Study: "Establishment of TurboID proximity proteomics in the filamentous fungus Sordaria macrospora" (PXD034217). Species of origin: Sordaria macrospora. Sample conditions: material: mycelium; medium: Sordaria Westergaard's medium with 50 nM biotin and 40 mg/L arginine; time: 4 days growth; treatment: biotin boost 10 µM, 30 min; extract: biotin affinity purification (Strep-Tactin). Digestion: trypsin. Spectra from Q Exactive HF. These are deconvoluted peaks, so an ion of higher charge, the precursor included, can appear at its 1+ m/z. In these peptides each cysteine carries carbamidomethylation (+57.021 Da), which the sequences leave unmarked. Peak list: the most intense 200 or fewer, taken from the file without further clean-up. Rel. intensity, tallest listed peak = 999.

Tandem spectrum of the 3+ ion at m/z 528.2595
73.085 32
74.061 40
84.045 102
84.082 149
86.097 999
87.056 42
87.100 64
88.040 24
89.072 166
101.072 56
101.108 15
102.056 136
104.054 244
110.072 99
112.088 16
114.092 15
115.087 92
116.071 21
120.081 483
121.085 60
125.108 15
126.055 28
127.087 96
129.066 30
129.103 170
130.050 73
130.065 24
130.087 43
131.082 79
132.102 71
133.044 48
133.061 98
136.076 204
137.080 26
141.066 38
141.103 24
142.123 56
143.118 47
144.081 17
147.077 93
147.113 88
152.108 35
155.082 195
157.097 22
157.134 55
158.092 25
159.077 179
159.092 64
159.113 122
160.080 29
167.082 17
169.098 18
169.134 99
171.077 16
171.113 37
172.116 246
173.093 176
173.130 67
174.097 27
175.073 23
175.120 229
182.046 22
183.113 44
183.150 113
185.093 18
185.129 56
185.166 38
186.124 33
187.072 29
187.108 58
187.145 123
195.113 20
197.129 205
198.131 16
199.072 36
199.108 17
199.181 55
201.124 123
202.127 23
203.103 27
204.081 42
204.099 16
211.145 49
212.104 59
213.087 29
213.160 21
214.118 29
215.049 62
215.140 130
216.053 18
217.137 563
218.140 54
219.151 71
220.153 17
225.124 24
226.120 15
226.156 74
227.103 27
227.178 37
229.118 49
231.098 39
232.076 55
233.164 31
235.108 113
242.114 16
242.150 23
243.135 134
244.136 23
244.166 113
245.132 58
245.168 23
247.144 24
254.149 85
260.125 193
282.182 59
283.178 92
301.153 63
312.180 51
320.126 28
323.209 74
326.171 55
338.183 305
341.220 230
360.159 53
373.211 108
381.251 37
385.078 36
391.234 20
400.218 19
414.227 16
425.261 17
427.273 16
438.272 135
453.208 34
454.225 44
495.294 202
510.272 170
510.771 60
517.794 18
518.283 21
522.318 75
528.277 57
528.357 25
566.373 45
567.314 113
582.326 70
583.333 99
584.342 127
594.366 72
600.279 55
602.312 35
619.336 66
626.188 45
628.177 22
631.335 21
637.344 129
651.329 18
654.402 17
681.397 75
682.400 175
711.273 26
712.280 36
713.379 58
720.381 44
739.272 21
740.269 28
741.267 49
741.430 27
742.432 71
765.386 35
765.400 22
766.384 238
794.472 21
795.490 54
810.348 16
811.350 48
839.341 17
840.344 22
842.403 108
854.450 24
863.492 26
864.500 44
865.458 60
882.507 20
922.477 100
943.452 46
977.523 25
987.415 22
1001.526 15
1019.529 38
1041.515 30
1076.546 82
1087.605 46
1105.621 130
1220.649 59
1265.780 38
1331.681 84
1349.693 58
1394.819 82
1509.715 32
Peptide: MIDFGPGVES[+27.9949]PLHR 75%
Neutral mass: 1581.757 Da
Peaks accounted for:
  84.045 Imm-E-H2O
  86.097 Imm-L/I
  87.100 Imm-L/I iso1
  88.040 Imm-D
  102.056 Imm-E
  104.054 Imm-M
  110.072 Imm-H
  112.088 Imm-R-NH3
  120.081 Imm-F
  121.085 Imm-F iso1
  158.092 y1-NH3
  175.120 y1
  212.104 int(GPG)
  217.137 a2
  218.140 a2 iso1
  245.132 b2
  254.149 int(PGV)
  312.180 y2
  320.126 int(DFG)
  326.171 int(S[+27.9949]PL)
  360.159 b3
  425.261 y3
  510.272 y9++
  510.771 y9++ iso1
  522.318 y4
  619.336 y5-H2O
  637.344 y5
  766.384 y6
  865.458 y7
  922.477 y8
  1001.526 y9-H2O
  1019.529 y9
  1076.546 y10